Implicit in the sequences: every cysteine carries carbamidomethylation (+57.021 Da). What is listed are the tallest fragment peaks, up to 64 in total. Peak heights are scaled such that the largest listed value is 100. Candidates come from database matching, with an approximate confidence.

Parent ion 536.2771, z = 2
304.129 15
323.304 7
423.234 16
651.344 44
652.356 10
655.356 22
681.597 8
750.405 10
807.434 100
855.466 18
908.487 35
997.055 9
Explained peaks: {"b3-H2O": 304.129, "y3": 423.234, "y5": 651.344, "y6": 750.405, "y7": 807.434, "y8": 908.487}
Peptide call: YTGVDLFTR
ID confidence: firm
Mass error: -0.0 ppm
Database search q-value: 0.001
Stretches of unproven order: D5-L6, F7-R9

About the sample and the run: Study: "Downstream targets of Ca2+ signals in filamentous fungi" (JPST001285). Recorded for this sample: organism: Aspergillus nidulans. Proteins were cut into peptides with trypsin. Which instrument and fragmentation? Q Exactive and HCD.